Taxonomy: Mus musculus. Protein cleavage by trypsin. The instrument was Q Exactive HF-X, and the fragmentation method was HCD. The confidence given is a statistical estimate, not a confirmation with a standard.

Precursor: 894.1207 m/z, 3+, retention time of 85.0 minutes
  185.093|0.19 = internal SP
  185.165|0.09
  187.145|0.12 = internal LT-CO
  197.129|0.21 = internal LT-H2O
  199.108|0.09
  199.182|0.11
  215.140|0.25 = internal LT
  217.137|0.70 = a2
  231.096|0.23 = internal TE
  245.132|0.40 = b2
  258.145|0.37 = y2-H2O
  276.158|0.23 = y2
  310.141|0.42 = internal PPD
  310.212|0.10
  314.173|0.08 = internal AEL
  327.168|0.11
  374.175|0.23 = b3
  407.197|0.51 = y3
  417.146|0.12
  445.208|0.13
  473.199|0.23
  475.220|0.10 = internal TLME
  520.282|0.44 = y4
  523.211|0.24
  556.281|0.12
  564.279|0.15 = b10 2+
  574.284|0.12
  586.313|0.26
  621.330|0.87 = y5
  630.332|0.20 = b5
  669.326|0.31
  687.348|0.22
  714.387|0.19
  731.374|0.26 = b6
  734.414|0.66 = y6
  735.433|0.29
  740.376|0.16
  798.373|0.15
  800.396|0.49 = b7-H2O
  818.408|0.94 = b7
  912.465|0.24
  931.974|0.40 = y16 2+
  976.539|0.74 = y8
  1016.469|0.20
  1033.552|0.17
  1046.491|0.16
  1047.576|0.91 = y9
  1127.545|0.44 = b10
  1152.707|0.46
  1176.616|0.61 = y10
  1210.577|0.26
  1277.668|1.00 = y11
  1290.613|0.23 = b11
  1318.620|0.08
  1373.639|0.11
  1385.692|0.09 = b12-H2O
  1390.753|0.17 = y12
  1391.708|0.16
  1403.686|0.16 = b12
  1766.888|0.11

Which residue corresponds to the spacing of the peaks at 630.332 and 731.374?
The gap is 101.042, which matches threonine (T), residue mass 101.048.

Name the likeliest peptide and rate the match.
MLEKQTSPPDYLTEAELITLMEK
Posterior probability: 99%